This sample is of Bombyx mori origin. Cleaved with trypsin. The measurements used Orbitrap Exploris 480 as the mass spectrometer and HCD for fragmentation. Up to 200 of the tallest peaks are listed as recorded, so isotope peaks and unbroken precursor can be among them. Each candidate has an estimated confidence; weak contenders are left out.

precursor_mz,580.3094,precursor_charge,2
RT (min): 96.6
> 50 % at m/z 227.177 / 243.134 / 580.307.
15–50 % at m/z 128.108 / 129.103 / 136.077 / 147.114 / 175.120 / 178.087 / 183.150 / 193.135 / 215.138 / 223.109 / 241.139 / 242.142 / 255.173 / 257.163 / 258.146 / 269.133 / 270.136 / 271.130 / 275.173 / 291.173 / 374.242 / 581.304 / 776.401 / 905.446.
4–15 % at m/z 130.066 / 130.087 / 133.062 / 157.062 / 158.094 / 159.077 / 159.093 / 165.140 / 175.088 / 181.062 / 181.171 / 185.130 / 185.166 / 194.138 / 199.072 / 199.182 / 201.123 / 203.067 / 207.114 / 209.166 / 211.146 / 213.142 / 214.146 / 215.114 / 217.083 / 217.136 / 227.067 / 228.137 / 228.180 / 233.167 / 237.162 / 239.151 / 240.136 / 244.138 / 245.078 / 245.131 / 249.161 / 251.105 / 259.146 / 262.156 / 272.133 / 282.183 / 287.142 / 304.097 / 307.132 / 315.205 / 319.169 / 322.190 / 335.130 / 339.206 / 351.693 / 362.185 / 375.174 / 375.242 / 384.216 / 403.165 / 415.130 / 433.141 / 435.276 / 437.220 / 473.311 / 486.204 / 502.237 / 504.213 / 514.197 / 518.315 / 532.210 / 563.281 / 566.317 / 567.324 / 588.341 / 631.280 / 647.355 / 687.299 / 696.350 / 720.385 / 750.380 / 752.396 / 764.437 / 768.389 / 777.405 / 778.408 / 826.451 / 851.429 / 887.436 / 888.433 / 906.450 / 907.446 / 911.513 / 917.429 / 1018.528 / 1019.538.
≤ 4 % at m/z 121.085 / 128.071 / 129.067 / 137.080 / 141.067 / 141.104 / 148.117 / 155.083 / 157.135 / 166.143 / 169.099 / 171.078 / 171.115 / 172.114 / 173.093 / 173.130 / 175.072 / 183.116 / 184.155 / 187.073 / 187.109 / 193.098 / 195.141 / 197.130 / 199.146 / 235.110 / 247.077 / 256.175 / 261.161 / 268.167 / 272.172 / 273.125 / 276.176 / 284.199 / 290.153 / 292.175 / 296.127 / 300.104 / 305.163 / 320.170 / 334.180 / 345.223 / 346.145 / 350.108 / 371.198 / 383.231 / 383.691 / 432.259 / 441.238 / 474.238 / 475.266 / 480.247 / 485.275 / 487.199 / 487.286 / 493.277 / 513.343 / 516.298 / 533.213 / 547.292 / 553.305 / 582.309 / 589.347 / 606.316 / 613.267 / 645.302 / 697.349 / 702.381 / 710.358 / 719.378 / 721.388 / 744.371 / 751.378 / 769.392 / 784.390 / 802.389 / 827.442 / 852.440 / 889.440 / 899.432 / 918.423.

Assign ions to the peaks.
129.10 (y1-H2O), 130.09 (y1-NH3), 147.11 (y1), 148.12 (y1 iso1), 227.18 (a2), 228.18 (a2 iso1), 237.16 (b2-H2O), 255.17 (b2), 256.18 (b2 iso1), 257.16 (y2-H2O), 258.15 (y2-NH3), 275.17 (y2), 276.18 (y2 iso1), 304.10 (internal-GMD), 346.15 (internal-MDV), 374.24 (y3), 375.24 (y3 iso1), 384.22 (b3), 403.17 (internal-GMDV), 433.14 (internal-EGMD), 441.24 (b4), 473.31 (y4), 580.31 (p²⁺), 588.34 (y5), 589.35 (y5 iso1), 719.38 (y6), 776.40 (y7), 777.41 (y7 iso1), 778.41 (y7 iso2), 887.44 (y8-H2O), 888.43 (y8-H2O iso1), 889.44 (y8-H2O iso2), 905.45 (y8), 906.45 (y8 iso1), 907.45 (y8 iso2), 1018.53 (y9), 1019.54 (y9 iso1)

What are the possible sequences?
[+42.0106]-VLEGMDVVQK, probability 0.85